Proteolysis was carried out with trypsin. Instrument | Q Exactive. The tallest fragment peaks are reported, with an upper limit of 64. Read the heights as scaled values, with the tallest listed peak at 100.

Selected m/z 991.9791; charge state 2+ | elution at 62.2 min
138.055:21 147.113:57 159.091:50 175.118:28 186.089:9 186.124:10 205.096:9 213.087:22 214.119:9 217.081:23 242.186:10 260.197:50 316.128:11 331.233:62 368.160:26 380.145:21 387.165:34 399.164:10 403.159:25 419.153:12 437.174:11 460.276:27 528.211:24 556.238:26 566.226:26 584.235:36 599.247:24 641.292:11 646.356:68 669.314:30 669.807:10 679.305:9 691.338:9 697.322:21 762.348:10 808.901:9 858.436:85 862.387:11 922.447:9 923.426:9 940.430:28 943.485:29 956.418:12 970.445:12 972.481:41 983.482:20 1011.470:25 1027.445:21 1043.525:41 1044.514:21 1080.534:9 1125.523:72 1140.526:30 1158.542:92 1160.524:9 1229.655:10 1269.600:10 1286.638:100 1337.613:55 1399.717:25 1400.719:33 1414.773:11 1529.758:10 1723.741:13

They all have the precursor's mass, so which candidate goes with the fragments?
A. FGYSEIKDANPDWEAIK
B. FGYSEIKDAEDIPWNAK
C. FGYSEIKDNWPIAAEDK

A

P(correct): 99%
Fragment annotation: 147.113: y1 | 159.091: imm W | 186.089: int AN | 205.096: b2 | 213.087: int PD | 217.081: int SE | 242.186: y2-H2O | 260.197: y2 | 316.128: int WE | 331.233: y3 | 368.160: b3 | 380.145: int YSE | 387.165: int WEA | 399.164: int PDW | 437.174: b4-H2O | 460.276: y4 | 528.211: int PDWE | 556.238: a5 | 566.226: b5-H2O | 584.235: b5 | 599.247: int PDWEA | 646.356: y5 | 669.314: b12^2+ | 679.305: b6-H2O | 697.322: b6 | 762.348: b13^2+ | 858.436: y7 | 862.387: b15^2+ | 922.447: b8-H2O | 923.426: b8-NH3 | 940.430: b8 | 972.481: y8 | 983.482: precursor-NH3^2+ | 1011.470: b9 | 1043.525: y9 | 1125.523: b10 | 1140.526: y10-H2O | 1158.542: y10 | 1269.600: y11-NH3 | 1286.638: y11 | 1337.613: b12 | 1399.717: y12 | 1400.719: y12 13C | 1723.741: b15